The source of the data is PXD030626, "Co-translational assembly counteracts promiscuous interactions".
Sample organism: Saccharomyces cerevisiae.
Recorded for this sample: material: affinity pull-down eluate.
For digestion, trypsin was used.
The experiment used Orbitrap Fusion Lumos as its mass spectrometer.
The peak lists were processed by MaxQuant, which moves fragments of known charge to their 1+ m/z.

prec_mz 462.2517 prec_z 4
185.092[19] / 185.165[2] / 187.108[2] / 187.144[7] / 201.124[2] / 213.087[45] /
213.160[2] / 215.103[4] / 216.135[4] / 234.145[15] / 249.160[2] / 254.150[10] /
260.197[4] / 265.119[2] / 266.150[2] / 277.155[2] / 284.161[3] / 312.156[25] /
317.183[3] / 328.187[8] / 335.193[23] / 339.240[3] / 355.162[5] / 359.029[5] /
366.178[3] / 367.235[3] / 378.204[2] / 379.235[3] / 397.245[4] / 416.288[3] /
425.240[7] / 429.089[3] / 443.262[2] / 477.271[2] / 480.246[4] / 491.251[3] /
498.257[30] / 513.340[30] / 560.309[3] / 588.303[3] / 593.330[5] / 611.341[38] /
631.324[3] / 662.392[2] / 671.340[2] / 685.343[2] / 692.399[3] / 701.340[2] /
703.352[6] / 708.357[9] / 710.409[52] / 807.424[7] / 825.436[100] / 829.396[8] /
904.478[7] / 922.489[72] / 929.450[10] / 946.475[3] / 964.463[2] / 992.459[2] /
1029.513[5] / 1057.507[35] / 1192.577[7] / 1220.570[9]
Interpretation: VEHVTHPEQYIPGVLK, probability 99%
Molecular formula: C85H132N22O24 | Mass error: -0.4 ppm | Explained intensity: 17% | Cleavages seen: 8 of 15 | Source protein: Nucleolar GTP-binding protein 2 (NOG2, P53742) | Order taken from the database: V1-H3, V4-H6, P7-E8, G13-V14, L15-K16
Explained peaks: 1057.507: b9, 513.340: y5, 929.450: b8, 1220.570: b10, 1192.577: a10, 703.352: b6, 1029.513: a9, 260.197: y2, 366.178: b3, 416.288: y4, 685.343: b6-18, 201.124: a2